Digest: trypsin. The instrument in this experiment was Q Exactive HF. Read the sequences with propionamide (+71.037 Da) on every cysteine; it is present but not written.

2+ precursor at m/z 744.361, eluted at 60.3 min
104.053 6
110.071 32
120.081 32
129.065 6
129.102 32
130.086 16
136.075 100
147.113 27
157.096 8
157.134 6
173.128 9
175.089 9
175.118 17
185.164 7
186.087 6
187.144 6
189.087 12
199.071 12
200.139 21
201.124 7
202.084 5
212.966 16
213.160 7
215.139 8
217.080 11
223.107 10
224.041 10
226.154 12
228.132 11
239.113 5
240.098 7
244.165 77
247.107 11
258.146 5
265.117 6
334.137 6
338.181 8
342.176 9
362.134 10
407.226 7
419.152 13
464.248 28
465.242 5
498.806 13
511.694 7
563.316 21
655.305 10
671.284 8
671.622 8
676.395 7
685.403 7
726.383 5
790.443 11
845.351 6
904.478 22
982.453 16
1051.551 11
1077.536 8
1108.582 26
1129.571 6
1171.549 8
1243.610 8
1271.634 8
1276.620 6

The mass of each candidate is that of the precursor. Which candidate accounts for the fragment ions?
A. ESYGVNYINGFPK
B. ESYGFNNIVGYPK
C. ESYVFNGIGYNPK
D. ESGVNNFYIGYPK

ESYGFNNIVGYPK, labeled B.

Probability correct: 0.99
Interpreted peaks:
- imm. F, 120.081
- y1-H2O, 129.102
- y1-NH3, 130.086
- imm. Y, 136.075
- y1, 147.113
- internal VG, 157.096
- internal IV-CO, 185.164
- a2, 189.087
- b2-H2O, 199.071
- internal NI-CO, 200.139
- internal IV, 213.160
- b2, 217.080
- y2-H2O, 226.154
- internal NI, 228.132
- y2, 244.165
- internal NNI, 342.176
- b3-H2O, 362.134
- y3, 407.226
- b4-H2O, 419.152
- y4, 464.248
- y5, 563.316
- y6, 676.395
- y7, 790.443
- y8, 904.478
- y9, 1051.551
- y10, 1108.582
- y11, 1271.634